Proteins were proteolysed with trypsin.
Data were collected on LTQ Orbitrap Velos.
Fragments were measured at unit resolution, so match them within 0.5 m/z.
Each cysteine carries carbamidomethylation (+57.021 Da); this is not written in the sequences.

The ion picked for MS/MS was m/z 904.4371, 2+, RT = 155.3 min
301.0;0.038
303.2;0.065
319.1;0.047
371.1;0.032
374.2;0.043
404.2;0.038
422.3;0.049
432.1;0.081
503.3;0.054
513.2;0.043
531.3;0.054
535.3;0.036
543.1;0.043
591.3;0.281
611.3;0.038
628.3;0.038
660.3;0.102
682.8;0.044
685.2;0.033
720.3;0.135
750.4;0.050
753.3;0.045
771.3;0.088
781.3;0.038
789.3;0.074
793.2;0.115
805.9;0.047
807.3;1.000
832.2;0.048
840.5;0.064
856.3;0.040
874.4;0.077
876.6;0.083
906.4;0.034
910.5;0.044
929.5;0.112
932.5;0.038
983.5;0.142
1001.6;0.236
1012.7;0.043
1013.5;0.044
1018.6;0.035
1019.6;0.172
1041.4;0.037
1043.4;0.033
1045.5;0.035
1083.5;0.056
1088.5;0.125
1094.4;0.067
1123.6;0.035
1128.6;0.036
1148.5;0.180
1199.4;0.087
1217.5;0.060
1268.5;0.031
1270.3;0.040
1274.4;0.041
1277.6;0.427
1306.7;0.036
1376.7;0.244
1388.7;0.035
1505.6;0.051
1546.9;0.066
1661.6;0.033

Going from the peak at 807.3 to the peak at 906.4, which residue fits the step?
Peak-to-peak difference 99.1; matches valine (V), residue mass 99.1.

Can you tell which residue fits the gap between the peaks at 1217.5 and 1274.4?
Gap: 56.9 | Match: glycine (G) | Residue mass: 57.0

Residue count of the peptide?
Residue count: 17.

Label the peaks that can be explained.
303.2 y3 +GVK; 374.2 y4 +A; 591.3 y6 +GC; 720.3 y7 +E; 807.3 y8 +S; 906.4 y9 +V; 1019.6 y10 +L; 1148.5 y11 +E; 1277.6 y12 +E; 1376.7 y13 +V; 1546.9 y15 +GL; 319.1 b3 +CTG; 432.1 b4 +L; 531.3 b5 +V; 660.3 b6 +E; 789.3 b7 +E; 1001.6 b9 +LV; 1088.5 b10 +S; 1217.5 b11 +E; 1274.4 b12 +G; 1505.6 b14 +CA; 1661.6 b16 +GV; 513.2 b5-H2O; 771.3 b7-H2O; 983.5 b9-H2O; 503.3 a5; 874.4 a8

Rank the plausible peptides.
#1 CTGLVEELVSEGCAGVK, 0.99

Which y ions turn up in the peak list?
y3, y4, y6, y7, y8, y9, y10, y11, y12, y13 and y15.

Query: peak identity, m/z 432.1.
At m/z 432.1 the ion is b4, which denotes the first 4 residues (CTGL), charge 1+.

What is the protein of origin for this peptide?
Paraflagellar rod family protein (CGC20_25160, A0A3Q8IEH2), residues 388 to 404; it is shared, with other genes numbering 5.